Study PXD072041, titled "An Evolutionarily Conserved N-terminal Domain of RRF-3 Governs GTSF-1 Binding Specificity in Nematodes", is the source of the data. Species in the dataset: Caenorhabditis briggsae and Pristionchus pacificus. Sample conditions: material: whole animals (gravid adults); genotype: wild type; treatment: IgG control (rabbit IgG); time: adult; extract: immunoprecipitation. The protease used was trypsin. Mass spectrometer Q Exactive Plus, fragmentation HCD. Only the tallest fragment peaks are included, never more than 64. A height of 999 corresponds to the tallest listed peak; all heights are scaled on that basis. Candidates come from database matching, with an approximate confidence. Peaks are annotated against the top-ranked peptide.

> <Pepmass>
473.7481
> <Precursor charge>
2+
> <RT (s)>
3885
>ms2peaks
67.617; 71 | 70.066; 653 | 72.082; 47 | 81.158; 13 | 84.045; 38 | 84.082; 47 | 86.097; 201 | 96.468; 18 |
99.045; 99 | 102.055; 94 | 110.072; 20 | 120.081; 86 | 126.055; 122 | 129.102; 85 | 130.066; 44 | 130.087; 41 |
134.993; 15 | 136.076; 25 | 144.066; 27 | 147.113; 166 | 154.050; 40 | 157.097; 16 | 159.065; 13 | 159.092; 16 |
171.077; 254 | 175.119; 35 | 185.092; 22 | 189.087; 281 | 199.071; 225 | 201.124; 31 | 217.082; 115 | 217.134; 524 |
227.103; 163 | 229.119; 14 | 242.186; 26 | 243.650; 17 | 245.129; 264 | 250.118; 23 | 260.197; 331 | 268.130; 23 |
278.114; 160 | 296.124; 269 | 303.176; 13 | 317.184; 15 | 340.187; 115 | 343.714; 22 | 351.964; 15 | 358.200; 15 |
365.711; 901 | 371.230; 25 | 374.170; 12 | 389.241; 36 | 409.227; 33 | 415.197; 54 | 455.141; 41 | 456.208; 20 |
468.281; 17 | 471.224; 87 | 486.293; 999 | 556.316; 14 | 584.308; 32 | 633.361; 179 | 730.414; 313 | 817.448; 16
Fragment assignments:
* 147.113 = y1
* 260.197 = y2
* 389.241 = y3
* 486.293 = y4
* 243.650 = y4 2+
* 633.361 = y5
* 317.184 = y5 2+
* 730.414 = y6
* 365.711 = y6 2+
* 817.448 = y7
* 409.227 = y7 2+
* 217.082 = b2
* 129.102 = y1-H2O
* 130.087 = y1-NH3
* 242.186 = y2-H2O
* 371.230 = y3-H2O
* 468.281 = y4-H2O
* 199.071 = b2-H2O
* 296.124 = b3-H2O
* 102.055 = a1
* 189.087 = a2
* 157.097 = int(SP-CO)
* 185.092 = int(SP)
* 217.134 = int(PF-CO)
* 227.103 = int(PE)
* 245.129 = int(PF)
* 340.187 = int(PEI)
* 374.170 = int(FPE)
* 471.224 = int(PFPE)
* 584.308 = int(PFPEI)
* 70.066 = immonium P
* 84.045 = immonium E-H2O
* 84.082 = immonium K-NH3
* 86.097 = immonium L/I
* 120.081 = immonium F
Match: ESPFPEIK (confidence 0.99)
Mods: none | Chemical formula: C44H67N9O14 | Calculated monoisotopic mass: 945.4807 Da | Precursor mass error: +0.9 ppm | Intensity explained: 83% | Cleavages seen: 7 of 7 | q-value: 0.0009